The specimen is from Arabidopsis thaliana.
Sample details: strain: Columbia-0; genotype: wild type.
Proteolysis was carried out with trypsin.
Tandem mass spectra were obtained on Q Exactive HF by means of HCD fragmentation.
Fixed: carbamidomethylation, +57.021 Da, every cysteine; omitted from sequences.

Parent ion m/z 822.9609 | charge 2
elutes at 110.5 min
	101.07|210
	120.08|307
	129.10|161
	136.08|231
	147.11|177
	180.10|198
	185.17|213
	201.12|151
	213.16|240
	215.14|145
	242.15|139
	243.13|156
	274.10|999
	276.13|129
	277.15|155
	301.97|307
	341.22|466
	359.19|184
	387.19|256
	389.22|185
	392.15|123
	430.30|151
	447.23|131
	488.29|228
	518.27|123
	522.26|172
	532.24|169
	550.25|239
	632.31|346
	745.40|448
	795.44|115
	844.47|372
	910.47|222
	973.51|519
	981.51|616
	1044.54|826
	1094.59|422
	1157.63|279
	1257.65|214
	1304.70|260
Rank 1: VLQFLAEVINANASR
Confidence: 0.99
PTMs: none | Formula: C73H121N21O22 | Precursor mass error: +4.7 ppm | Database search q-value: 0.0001 | Observed mass: 1643.907 Da
Fragment annotation:
immonium Q	101.07
immonium F	120.08
a2	185.17
b2	213.16
int(LQ)	242.15
int(QF)	276.13
b3	341.22
int(LQF)	389.22
y4	447.23
b4	488.29
y5	518.27
y6	632.31
y7	745.40
y8	844.47
y9	973.51
y10	1044.54
y11	1157.63
y12	1304.70